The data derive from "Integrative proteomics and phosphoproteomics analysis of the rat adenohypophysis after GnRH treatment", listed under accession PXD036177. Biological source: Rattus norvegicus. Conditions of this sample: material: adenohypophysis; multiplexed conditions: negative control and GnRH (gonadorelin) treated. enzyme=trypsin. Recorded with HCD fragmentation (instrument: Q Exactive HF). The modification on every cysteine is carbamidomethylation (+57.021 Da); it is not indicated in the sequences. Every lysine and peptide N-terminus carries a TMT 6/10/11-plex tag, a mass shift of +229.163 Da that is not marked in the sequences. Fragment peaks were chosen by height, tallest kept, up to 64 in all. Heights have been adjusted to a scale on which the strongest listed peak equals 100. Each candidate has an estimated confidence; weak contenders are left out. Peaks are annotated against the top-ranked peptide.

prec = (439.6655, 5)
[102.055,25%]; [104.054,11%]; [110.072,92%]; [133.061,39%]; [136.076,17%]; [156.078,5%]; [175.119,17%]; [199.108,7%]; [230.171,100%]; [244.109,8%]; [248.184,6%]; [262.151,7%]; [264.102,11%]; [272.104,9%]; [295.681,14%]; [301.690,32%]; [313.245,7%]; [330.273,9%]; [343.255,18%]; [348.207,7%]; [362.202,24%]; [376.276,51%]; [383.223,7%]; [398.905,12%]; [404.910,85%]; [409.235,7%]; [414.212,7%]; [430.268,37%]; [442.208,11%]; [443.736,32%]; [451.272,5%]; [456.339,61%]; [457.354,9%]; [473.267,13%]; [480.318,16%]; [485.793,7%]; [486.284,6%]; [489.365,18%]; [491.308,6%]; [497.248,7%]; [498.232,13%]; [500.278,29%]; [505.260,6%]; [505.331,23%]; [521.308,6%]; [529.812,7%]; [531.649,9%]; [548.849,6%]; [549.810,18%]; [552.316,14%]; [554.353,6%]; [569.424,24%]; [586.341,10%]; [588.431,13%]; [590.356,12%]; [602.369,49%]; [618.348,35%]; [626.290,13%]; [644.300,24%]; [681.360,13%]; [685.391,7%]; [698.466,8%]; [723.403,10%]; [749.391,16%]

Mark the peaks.
102.055: immonium E
110.072: immonium H
136.076: immonium Y
230.171: intact tag
301.690: y3++
362.202: b4++
376.276: y1
414.212: int(HYL)
443.736: b5++
480.318: y4++
491.308: y8+++
500.278: b6++
531.649: b9+++
548.849: y5++
549.810: b7++
586.341: b3
602.369: y3
618.348: b8++
723.403: b4

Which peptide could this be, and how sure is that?
VQEHYLVHKPEK
Assignment confidence: high, 99%
Not ruled out: n/a